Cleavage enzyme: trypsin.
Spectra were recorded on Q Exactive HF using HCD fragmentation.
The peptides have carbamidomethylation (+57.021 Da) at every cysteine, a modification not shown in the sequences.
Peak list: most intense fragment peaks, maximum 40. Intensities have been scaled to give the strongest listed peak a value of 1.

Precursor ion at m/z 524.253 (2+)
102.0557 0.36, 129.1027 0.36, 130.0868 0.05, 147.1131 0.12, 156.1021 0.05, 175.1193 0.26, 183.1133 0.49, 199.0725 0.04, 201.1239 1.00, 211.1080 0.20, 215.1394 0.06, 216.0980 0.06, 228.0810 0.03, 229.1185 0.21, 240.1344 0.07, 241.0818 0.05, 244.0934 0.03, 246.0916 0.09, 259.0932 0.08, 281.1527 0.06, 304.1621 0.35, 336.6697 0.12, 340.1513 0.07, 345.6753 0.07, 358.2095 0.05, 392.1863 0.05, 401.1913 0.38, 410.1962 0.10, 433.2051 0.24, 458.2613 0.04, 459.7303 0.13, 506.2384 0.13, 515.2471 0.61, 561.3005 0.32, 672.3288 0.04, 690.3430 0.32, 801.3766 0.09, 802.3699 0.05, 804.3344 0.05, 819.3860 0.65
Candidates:
1. EVEEKEER - 99%
Calculated monoisotopic mass: 1046.4880 Da
Bonds covered: 7 of 7
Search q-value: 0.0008
Order taken from the database: none
Fragment matches: 175.12 [y(1)], 304.16 [y(2)], 433.21 [y(3)], 561.30 [y(4)], 281.15 [y(4)^2+], 690.34 [y(5)], 345.68 [y(5)^2+], 819.39 [y(6)], 410.20 [y(6)^2+], 459.73 [y(7)^2+], 229.12 [b(2)], 672.33 [y(5)-18], 336.67 [y(5)-18^2+], 801.38 [y(6)-18], 401.19 [y(6)-18^2+], 211.11 [b(2)-18], 340.15 [b(3)-18], 102.06 [a(1)], 201.12 [a(2)], 515.25 [prec-18^2+], 241.08 [internal-EE-18], 259.09 [internal-EE]